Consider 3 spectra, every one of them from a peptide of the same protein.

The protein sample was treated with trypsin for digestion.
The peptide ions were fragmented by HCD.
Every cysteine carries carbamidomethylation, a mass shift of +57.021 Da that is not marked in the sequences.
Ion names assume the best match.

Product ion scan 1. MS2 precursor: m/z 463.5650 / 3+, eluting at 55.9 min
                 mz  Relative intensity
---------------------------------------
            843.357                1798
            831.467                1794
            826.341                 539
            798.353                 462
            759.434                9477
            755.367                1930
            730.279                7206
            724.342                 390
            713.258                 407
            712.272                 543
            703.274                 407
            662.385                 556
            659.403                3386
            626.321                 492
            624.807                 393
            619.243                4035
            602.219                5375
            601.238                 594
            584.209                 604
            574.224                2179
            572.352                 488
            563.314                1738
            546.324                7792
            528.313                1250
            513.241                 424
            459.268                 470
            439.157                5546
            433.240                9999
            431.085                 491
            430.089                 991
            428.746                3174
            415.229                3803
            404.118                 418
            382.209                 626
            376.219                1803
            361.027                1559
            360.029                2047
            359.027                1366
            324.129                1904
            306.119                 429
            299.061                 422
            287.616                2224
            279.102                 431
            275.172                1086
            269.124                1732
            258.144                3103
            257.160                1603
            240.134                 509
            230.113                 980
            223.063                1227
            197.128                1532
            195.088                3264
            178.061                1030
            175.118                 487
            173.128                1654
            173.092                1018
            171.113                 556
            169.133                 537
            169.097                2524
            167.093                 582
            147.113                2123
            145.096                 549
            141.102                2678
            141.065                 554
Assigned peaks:
147.113: y1
167.093: a2
171.113: int IG
195.088: b2
230.113: int TQ
257.160: y2-18
258.144: y2-17
275.172: y2
306.119: b3-18
324.129: b3
376.219: y3
415.229: y4-18
433.240: y4
439.157: b4
528.313: y5-18
546.324: y5
574.224: a5
584.209: b5-18
602.219: b5
659.403: y6
712.272: b6-18
713.258: b6-17
730.279: b6
826.341: b7-17
843.357: b7
Best candidate: GHEDYQIIGTQK - 0.99

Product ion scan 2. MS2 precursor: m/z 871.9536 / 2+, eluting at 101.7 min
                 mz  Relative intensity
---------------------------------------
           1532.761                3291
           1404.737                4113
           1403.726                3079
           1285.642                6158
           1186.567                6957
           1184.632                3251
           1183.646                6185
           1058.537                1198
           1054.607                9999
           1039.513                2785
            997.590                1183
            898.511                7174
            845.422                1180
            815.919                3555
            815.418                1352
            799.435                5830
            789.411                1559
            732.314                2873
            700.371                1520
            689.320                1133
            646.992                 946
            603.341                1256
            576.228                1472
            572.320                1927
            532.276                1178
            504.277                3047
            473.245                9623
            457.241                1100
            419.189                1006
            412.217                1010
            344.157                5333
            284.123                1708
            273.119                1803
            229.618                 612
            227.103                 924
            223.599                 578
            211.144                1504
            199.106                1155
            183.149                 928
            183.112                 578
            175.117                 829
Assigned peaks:
175.117: y1
183.149: a2
199.106: int PE-28
211.144: b2
227.103: int PE
284.123: int PEG
473.245: y4
572.320: y5
576.228: int PEGYE
689.320: b6
700.371: y6
799.435: y7
815.418: y15^2+
898.511: y8
997.590: y9
1054.607: y10
1183.646: y11
1403.726: y13
1404.737: y13 13C
1532.761: y14
Best candidate: IPEGYEGVVVQVPNSR - 0.99

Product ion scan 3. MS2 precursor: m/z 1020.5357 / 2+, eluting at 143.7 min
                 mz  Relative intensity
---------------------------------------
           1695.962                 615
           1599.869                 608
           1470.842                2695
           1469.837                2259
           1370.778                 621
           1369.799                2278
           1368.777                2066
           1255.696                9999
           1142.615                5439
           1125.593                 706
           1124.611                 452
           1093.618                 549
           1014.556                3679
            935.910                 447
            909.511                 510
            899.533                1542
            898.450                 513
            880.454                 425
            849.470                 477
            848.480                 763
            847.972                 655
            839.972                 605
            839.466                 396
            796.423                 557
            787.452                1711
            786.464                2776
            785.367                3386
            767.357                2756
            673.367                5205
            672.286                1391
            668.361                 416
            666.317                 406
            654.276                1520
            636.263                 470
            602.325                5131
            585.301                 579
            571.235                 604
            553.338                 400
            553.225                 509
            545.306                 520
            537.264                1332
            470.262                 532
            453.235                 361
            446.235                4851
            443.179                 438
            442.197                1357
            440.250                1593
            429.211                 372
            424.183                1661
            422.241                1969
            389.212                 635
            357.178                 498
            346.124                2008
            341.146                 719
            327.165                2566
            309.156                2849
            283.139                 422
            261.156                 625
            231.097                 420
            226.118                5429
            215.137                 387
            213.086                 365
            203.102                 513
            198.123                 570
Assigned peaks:
198.123: int PQ-28
203.102: a2
213.086: b2-18
215.137: int TI
226.118: int PQ
231.097: b2
261.156: y2
309.156: int PQT-18
327.165: int PQT
341.146: int DPQ
346.124: b3
357.178: int IQD
389.212: y4
429.211: y5-17
440.250: int PQTI
443.179: b4
446.235: y5
470.262: int IIQD
545.306: y6
553.225: b5-18
553.338: int PQTII
571.235: b5
585.301: y7-17
602.325: y7
654.276: b6-18
672.286: b6
673.367: y8
767.357: b7-18
785.367: b7
839.466: y17-17^2+
839.972: y17-17^2+ 13C
847.972: y17^2+
848.480: y17^2+ 13C
880.454: b8-18
898.450: b8
899.533: y10
1014.556: y11
1124.611: y12-18
1125.593: y12-17
1142.615: y12
1255.696: y13
1368.777: y14
1469.837: y15
1470.842: y15 13C
Best candidate: TEDPQTIIQDILAGVGGANK - 0.99

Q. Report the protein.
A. UDP-N-acetylmuramoyl-L-alanyl-D-glutamate--2,6-diaminopimelate ligase (murE, Q6MIF4, Bdellovibrio bacteriovorus).

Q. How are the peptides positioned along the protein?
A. IPEGYEGVVVQVPNSR (72-87), TEDPQTIIQDILAGVGGANK (418-437), GHEDYQIIGTQK (469-480).

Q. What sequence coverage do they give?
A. Residues covered: 48; residues in the protein: 496; coverage: 10%.